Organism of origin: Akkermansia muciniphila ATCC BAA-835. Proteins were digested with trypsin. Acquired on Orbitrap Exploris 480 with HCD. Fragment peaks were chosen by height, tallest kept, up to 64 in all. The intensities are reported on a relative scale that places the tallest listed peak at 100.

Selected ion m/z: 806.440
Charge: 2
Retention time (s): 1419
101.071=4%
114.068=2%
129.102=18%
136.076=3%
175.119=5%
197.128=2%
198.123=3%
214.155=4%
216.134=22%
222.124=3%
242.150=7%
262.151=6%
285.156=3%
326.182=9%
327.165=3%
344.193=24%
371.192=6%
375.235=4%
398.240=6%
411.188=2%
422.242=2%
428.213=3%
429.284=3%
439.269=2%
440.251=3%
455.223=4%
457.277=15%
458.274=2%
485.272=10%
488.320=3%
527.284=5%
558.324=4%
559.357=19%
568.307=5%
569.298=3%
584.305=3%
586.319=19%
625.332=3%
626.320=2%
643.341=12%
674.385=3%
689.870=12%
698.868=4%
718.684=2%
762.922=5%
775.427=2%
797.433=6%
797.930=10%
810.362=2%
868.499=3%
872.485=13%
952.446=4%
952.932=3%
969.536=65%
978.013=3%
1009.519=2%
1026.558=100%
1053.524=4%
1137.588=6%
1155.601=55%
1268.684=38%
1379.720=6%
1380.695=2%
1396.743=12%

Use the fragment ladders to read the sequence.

Precursor m/z 806.440, charge 2+, neutral mass 1610.865 Da.

Beginning at water plus a proton (19.018), read the y ions from the C-terminus:
y1 175.119: +156.101 = R
y2 262.151: +87.032 = S
y3 375.235: +113.084 = L/I
y4 488.320: +113.085 = L/I
y5 559.357: +71.037 = A
y6 674.385: +115.028 = D
y7 775.427: +101.042 = T
y8 872.485: +97.058 = P
y9 969.536: +97.051 = P
y10 1026.558: +57.022 = G
y11 1155.601: +129.043 = E
y12 1268.684: +113.083 = L/I
y13 1396.743: +128.059 = Q
Beyond the last y ion, up to the whole peptide (MH+): 215.13 = tentatively K + S, order unknown

Take a proton (1.007) as the start and read the b series from the N-terminus:
b2 216.134: +215.127 = tentatively K + S, order unknown
b3 344.193: +128.059 = Q
b4 457.277: +113.084 = L/I
b5 586.319: +129.042 = E
b6 643.341: +57.022 = G
b 1053.524: +410.183 = a gap, left open

That gives (215.127 Da)QLEGPPTDALLSR; these steps do not settle the rest. Each L may be isoleucine.

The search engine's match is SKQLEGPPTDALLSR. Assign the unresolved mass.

Gap 215.127 -> SK (215.127)
Peptide mass: 1610.863 Da (calculated).

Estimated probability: 99%
Identified fragments: 175.119 is y1+, 262.151 is y2+, 375.235 is y3+, 488.320 is y4+, 559.357 is y5+, 674.385 is y6+, 775.427 is y7+, 872.485 is y8+, 969.536 is y9+, 485.272 is y9++, 1026.558 is y10+, 1155.601 is y11+, 1268.684 is y12+, 1396.743 is y13+, 762.922 is y14++, 216.134 is b2+, 344.193 is b3+, 457.277 is b4+, 586.319 is b5+, 643.341 is b6+, 1053.524 is b10+, 1137.588 is y11-H2O+, 1379.720 is y13-NH3+, 689.870 is y13-H2O++, 198.123 is b2-H2O+, 326.182 is b3-H2O+, 327.165 is b3-NH3+, 439.269 is b4-H2O+, 440.251 is b4-NH3+, 568.307 is b5-H2O+, 569.298 is b5-NH3+, 625.332 is b6-H2O+, 626.320 is b6-NH3+, 429.284 is a4+, 558.324 is a5+, 797.433 is p-H2O++, 797.930 is p-NH3++, 214.155 is int. QL-CO, 242.150 is int. QL, 371.192 is int. QLE, 411.188 is int. PPTD, 428.213 is int. QLEG, 101.071 is immonium Q